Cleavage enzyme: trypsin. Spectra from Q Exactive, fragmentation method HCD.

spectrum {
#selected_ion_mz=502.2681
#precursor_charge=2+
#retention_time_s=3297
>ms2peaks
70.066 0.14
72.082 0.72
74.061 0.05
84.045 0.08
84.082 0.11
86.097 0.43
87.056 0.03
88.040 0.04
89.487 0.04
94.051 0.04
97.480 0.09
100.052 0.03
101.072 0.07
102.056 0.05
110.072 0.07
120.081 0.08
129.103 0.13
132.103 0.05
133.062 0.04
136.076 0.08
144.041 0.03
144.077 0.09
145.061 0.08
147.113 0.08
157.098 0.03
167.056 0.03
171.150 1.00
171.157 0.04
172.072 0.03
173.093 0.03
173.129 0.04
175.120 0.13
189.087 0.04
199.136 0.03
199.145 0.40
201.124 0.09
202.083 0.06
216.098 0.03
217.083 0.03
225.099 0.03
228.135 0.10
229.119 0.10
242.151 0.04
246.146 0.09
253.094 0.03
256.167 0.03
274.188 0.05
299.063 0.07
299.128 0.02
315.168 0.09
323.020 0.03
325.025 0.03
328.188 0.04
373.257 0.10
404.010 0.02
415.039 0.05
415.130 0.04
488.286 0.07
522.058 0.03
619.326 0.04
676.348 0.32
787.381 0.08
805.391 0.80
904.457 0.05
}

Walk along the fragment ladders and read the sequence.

The 2+ precursor at m/z 502.2681 corresponds to a neutral mass of 1002.522 Da.

Reading the y ions from the C-terminus, with water plus a proton (19.018) as the start:
y1 175.120: +156.102 = R
y2 274.188: +99.068 = V
y3 373.257: +99.069 = V
y4 488.286: +115.029 = D
y5 619.326: +131.040 = M
y6 676.348: +57.022 = G
y7 805.391: +129.043 = E
y8 904.457: +99.066 = V
The last y ion falls 99.07 short of MH+, which corresponds to V

b series, N-terminal residue first, counted from a proton (1.007):
b2 199.145: +198.138 = possibly V + V
b3 328.188: +129.043 = E

The peptide assignment is VVEGMDVVR, for which the calculated mass is 1002.517 Da.

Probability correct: 99%
Marked peaks:
72.082 imm. V
84.045 imm. E-H2O
88.040 imm. D
102.056 imm. E
171.150 a2
175.120 y1
199.145 b2
201.124 internal-VE-CO
229.119 internal-VE
274.188 y2
328.188 b3
373.257 y3
488.286 y4
619.326 y5
676.348 y6
787.381 y7-H2O
805.391 y7
904.457 y8